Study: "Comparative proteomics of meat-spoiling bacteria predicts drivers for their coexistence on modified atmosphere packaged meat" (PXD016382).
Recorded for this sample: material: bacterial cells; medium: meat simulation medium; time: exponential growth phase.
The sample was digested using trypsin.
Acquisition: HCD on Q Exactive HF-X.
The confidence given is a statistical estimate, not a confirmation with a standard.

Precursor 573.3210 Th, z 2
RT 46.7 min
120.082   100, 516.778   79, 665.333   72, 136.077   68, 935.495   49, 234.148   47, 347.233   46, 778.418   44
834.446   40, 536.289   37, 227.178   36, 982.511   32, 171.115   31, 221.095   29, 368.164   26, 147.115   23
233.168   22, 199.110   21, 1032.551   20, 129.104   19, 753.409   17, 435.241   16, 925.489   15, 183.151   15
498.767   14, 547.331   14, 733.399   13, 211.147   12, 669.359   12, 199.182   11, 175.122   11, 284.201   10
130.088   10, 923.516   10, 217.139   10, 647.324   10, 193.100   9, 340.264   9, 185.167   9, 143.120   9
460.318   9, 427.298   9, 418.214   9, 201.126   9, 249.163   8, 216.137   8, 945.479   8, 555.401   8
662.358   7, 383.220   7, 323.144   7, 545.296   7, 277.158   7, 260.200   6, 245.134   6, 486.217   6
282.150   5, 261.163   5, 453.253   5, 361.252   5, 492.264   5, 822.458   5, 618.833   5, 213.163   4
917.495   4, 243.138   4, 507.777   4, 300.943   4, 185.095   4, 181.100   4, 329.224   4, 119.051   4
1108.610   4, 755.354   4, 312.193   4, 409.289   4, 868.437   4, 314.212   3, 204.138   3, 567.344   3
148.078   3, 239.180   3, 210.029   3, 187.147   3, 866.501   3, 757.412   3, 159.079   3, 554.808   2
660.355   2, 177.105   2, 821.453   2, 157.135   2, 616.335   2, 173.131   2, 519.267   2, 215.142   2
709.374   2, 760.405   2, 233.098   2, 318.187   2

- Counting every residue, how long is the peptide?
  Peptide length = 10 residues.

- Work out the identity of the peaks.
  147.115 y1
260.200 y2
361.252 y3
547.331 y4
662.358 y5
733.399 y6
834.446 y7
935.495 y8
1032.551 y9
516.778 y9^2
211.147 b2
312.193 b3
129.104 y1-18
130.088 y1-17
507.777 y9-18^2
868.437 b8-18
183.151 a2
284.201 a3

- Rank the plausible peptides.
  1. IPTTADWTIK, 0.99
Further peaks fit a co-eluting peptide: VALVTGAGQGIGEAIAHR (3+, m/z 574.00): b2 171.115, y1 175.122, y3 383.220, y5 567.344, y7 753.409, y9 923.516